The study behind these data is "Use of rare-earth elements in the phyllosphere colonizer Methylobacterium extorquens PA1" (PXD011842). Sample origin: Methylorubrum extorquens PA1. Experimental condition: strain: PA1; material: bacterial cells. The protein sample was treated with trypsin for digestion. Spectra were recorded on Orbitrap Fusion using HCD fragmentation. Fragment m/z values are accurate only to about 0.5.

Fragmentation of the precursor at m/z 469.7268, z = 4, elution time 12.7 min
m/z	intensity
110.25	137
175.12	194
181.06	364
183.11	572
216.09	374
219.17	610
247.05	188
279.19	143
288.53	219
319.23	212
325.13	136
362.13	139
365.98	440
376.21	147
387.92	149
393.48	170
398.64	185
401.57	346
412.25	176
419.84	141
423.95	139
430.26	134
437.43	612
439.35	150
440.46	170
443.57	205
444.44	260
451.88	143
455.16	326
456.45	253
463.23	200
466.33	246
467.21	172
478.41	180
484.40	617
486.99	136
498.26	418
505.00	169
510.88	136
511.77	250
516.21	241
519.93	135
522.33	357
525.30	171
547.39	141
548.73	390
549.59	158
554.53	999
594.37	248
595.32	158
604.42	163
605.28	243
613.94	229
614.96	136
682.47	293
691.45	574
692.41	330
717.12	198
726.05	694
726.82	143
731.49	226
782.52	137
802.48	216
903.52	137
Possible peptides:
- SQPLSHDAHTAHQFGSR	99%
Elemental formula: C79H118N28O26
Theoretical neutral mass: 1874.8772 Da
Share of listed intensity explained: 32%
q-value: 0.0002
Protein: Methyltransferase type 11 (Mchl_5219, B7KVP6)
Location: 2-18
Organism: Methylorubrum extorquens
Observed mass: 1874.878 Da
Order taken from the database: S1-Q2, D7-H9, G15-S16
Annotation: 110.25 = imm(H) | 175.12 = y(1) | 216.09 = b(2) | 319.23 = y(3) | 466.33 = y(4) | 484.40 = y(13)^3 | 522.33 = y(14)^3 | 554.53 = y(15)^3 | 594.37 = y(5) | 613.94 = y(11)^2 | 682.47 = y(12)^2 | 726.05 = y(13)^2 | 731.49 = y(6) | 782.52 = y(14)^2 | 802.48 = y(7) | 903.52 = y(8)